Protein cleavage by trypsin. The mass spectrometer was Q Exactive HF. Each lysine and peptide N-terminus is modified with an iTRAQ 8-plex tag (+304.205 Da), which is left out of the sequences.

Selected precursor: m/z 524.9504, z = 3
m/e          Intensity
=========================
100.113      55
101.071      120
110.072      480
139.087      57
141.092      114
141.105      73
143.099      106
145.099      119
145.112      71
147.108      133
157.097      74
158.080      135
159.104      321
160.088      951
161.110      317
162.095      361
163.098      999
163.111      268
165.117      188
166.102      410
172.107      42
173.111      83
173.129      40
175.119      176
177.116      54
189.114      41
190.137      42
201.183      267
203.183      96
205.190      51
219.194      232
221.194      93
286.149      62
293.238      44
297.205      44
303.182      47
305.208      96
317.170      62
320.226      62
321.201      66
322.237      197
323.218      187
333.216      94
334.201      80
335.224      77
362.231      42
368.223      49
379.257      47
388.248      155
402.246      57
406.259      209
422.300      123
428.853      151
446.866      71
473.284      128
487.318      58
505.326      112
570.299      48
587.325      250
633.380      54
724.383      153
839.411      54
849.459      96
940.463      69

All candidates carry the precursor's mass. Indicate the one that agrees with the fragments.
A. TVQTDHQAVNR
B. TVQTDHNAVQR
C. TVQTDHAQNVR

Answer: B
Matching the b and y ions to the spectrum gives 9 for A, 12 for B and 9 for C.

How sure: very strong, 99%
Fragment annotation:
* 175.119 = y1
* 303.182 = y2
* 402.246 = y3
* 473.284 = y4
* 587.325 = y5
* 724.383 = y6
* 839.411 = y7
* 940.463 = y8
* 406.259 = b1
* 505.326 = b2
* 633.380 = b3
* 849.459 = b5
* 286.149 = y2-NH3
* 570.299 = y5-NH3
* 487.318 = b2-H2O
* 101.071 = imm Q
* 110.072 = imm H